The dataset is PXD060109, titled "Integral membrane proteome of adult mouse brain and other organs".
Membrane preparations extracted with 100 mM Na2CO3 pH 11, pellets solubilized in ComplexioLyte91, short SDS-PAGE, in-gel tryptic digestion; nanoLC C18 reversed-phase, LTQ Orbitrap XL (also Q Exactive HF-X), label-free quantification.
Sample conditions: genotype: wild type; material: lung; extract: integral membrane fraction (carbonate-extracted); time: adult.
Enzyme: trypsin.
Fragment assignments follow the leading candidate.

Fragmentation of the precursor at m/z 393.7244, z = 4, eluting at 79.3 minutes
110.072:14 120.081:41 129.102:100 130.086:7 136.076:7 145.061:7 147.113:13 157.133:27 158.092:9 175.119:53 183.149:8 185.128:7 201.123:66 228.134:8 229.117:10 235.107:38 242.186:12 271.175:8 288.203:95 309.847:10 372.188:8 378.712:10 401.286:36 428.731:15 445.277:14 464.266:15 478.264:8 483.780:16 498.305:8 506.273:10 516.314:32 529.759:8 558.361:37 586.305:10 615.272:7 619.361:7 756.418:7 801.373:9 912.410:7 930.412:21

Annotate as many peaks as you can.
y1 +R at 175.119 | y2 +L at 288.203 | y3 +L at 401.286 | y4 +D at 516.314 | b2 +LK at 242.186 | b7^2 at 428.731 | b8^2 +V at 478.264 | b10^2 +TD at 586.305 | y1-NH3 at 158.092 | y2-NH3 at 271.175 | y4-H2O at 498.305

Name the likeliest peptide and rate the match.
LKEAEREVTDLLR (confidence 99%)

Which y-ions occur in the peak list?
y1, y2, y3 and y4.